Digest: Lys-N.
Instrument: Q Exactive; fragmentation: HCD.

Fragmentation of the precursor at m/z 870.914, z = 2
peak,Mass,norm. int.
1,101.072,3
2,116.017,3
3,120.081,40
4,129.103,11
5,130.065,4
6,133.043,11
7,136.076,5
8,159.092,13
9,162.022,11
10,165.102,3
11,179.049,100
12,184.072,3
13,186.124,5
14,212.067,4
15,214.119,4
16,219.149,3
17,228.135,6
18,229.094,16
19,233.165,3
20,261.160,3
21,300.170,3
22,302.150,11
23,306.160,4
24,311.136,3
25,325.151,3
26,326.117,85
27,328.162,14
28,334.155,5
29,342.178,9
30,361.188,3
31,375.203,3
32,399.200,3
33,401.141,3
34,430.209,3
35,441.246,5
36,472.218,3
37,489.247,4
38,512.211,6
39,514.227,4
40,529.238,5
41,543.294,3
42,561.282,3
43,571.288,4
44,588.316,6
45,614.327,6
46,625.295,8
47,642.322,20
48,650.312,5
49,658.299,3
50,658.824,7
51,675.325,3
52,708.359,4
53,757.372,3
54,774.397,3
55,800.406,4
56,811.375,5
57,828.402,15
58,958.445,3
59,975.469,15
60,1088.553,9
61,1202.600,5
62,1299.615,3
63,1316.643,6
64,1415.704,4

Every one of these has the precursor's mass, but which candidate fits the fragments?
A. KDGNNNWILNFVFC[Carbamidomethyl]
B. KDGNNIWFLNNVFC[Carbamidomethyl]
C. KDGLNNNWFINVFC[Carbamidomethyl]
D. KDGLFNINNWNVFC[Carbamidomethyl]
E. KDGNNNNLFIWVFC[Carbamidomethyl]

B (KDGNNIWFLNNVFC[Carbamidomethyl]). Ion types: b and y; matched: 7 for A, 12 for B, 8 for C, 7 for D and 7 for E.

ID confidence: high
Assignments:
120.081: Imm-F
133.043: Imm-C(cam)
159.092: Imm-W
179.049: y1
186.124: NV-CO internal
214.119: NV internal
228.135: NI internal
229.094: NN internal
233.165: FL-CO internal
261.160: FL internal
300.170: IW internal
306.160: WF-CO internal
326.117: y2
328.162: NNV internal
334.155: WF internal
342.178: NNI internal
361.188: NVF internal
375.203: FLN internal
399.200: GNNI internal
401.141: DGNN internal
441.246: LNNV internal
489.247: FLNN internal
512.211: b5-NH3
529.238: b5
561.282: NIWF internal
614.327: a6
625.295: b6-NH3
642.322: b6
650.312: b11-NH3(2+)
658.824: b11(2+)
708.359: b12(2+)
800.406: a7
811.375: b7-NH3
828.402: b7
958.445: b8-NH3
975.469: b8
1088.553: b9
1202.600: b10
1299.615: b11-NH3
1316.643: b11
1415.704: b12